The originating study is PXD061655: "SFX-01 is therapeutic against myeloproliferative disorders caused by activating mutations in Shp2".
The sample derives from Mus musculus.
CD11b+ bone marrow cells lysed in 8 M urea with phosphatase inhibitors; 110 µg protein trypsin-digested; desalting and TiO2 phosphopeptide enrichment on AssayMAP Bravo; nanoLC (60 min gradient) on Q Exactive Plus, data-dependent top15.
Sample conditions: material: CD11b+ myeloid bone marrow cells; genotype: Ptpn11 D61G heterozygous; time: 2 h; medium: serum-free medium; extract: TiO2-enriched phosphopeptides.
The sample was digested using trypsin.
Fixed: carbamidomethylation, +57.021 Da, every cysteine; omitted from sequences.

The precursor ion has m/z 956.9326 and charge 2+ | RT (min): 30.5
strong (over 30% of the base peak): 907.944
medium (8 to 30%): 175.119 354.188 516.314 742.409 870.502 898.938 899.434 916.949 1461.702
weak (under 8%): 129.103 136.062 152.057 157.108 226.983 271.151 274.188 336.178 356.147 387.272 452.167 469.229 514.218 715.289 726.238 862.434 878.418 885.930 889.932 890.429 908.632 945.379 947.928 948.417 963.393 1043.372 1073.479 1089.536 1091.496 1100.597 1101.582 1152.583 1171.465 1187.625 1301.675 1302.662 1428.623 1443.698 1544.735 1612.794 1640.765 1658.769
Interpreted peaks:
ion	m/z
y1-H2O+	157.108
y1+	175.119
b2+	271.151
y2+	274.188
b3-H3PO4+	354.188
int. PEE	356.147
y3+	387.272
b3+	452.167
int. PEEL	469.229
b4-H3PO4+	514.218
y4+	516.314
b6-H3PO4+	715.289
b5+	726.238
y6+	742.409
y7+	870.502
precursor-H3PO4++	907.944
b8-H3PO4+	945.379
precursor-H2O++	947.928
precursor-NH3++	948.417
b8+	1043.372
b9-H3PO4+	1073.479
y9+	1100.597
b9+	1171.465
y10+	1187.625
y11+	1301.675
b12-H3PO4+	1428.623
y12-H2O+	1443.698
y12+	1461.702
y13-H3PO4+	1544.735
b14-H3PO4+	1640.765
y14-H3PO4+	1658.769
Sequence: RNT[Phospho]CNSTEKPEELVR
Estimated confidence: 0.99
Chemical formula: C73H126N25O31PS
Monoisotopic mass: 1911.8510 Da
Matched intensity: 74%
Backbone bonds with an ion: 11 of 14
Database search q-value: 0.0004
Observed mass: 1911.851 Da